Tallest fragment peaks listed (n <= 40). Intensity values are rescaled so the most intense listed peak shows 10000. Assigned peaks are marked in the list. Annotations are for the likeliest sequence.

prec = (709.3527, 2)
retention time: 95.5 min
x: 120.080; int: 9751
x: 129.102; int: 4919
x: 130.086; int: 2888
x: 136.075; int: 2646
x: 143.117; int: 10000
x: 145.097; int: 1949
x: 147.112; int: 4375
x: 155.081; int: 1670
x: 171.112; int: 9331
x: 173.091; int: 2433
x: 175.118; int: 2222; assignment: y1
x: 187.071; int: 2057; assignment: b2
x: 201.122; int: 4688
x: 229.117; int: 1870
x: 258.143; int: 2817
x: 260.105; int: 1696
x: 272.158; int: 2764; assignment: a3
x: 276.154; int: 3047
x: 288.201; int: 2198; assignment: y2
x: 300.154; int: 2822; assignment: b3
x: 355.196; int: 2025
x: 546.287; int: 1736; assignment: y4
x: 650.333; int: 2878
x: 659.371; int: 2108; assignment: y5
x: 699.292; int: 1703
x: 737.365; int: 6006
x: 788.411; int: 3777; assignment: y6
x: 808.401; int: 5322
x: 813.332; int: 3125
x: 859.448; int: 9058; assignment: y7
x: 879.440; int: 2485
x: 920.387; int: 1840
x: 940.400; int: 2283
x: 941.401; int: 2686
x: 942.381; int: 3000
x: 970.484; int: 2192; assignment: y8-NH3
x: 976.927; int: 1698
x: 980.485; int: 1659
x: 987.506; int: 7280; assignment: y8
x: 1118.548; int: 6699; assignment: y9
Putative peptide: AN[Deamidated]LMQAEIEELR
Reliability: 98%
Matched intensity: 31%
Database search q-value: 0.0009
Protein match: Myosin-4 (Myh4, Q5SX39)
Protein's organism: Mus musculus
Stretches of unproven order: A1-N2

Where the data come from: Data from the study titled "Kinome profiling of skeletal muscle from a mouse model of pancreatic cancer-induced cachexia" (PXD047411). The biological material was derived from Mus musculus. Conditions of this sample: strain: C57BL/6J; material: quadriceps muscle; extract: multiplexed kinase inhibitor bead enrichment. Proteolysis: trypsin. Instrument used: Q Exactive HF. Fragmentation used: HCD.